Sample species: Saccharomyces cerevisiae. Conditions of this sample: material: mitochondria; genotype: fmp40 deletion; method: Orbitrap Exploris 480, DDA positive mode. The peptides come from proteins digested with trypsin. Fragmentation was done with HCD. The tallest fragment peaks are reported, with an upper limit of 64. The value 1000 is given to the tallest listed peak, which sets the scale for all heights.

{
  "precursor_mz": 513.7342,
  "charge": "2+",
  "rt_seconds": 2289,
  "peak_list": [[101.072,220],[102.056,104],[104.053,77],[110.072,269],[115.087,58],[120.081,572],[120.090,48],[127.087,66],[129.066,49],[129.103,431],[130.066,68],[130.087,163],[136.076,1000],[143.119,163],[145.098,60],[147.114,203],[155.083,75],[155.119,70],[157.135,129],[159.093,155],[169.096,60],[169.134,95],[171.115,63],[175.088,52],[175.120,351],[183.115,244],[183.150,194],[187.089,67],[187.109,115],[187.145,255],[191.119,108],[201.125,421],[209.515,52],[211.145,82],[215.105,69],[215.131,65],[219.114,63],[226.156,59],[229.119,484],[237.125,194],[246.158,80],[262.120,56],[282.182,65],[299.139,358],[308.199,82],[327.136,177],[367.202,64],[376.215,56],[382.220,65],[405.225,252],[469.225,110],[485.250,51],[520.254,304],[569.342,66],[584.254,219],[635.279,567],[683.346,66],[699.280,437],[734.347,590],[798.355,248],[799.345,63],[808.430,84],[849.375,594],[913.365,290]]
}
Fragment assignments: imm. M = 104.05, imm. F = 120.08, y1 = 175.12, a2 = 201.13, b2 = 229.12, y3-CH4SO = 405.23, y3 = 469.23, y4-CH4SO = 520.25, y4 = 584.25, y5-CH4SO = 635.28, y5 = 699.28, y6-CH4SO = 734.35, y6 = 798.36, y7-CH4SO = 849.38, y7 = 913.37
Ranked matches:
* LDVDDFM(+15.99)R 0.99
Modified residues: oxidation on M7
Molecular formula: C43H67N11O16S
Intensity explained: 46%
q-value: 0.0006
Order not shown by the fragments: F6-M7